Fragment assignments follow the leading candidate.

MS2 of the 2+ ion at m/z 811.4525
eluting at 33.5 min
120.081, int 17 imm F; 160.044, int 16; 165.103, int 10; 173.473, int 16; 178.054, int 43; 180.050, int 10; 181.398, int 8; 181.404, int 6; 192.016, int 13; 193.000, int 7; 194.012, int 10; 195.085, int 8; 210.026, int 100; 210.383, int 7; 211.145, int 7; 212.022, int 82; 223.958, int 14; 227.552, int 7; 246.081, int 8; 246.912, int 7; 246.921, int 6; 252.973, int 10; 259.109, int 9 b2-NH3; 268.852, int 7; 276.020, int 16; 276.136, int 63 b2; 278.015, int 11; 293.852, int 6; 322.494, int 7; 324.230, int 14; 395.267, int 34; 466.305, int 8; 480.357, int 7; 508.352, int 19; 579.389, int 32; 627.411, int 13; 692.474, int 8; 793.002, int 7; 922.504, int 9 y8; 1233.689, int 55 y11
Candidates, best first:
1. FQIPTILQLYNSGK	tentative
Neutral mass: 1620.890 Da

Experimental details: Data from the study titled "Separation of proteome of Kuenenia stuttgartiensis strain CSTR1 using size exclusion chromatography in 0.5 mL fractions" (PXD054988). Source species: Candidatus Kuenenia stuttgartensis. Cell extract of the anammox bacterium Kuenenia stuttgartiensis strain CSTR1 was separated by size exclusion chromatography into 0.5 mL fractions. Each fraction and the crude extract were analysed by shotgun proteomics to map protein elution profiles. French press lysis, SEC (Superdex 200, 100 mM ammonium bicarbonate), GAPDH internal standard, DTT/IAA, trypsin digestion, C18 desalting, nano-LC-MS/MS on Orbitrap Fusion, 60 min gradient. The peptides come from proteins digested with trypsin. The peptide ions were fragmented by HCD; the mass spectrometer was Orbitrap Fusion.